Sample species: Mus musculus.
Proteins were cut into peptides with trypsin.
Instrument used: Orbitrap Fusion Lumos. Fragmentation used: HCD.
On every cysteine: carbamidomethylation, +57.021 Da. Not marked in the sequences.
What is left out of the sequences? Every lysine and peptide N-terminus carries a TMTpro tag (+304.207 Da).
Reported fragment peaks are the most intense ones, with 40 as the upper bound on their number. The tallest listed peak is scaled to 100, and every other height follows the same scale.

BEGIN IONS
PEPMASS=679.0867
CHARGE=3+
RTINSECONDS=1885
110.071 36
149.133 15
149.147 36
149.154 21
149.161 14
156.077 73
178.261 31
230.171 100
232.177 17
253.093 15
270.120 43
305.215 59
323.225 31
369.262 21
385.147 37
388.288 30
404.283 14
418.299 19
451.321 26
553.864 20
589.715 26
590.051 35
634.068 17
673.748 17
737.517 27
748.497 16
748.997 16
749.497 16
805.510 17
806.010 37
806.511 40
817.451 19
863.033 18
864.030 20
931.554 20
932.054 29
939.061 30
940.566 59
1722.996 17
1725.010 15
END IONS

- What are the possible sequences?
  {"KIQQLKNNH": 0.90}

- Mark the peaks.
  imm H = 110.07; y1 = 156.08; y2-NH3 = 253.09; y2 = 270.12; whole tag = 305.22; b1^2 = 369.26; b4^2 = 553.86; b1 = 737.52

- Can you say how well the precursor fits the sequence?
  The expected m/z is 679.0913, making the error -6.7 ppm.

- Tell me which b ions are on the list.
  b1 and b4.

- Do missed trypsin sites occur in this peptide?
  The sequence shows 2: after K1 and K6.

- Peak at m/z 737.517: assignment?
  It is b1 at m/z 737.517: the first residue (K), charge 1+.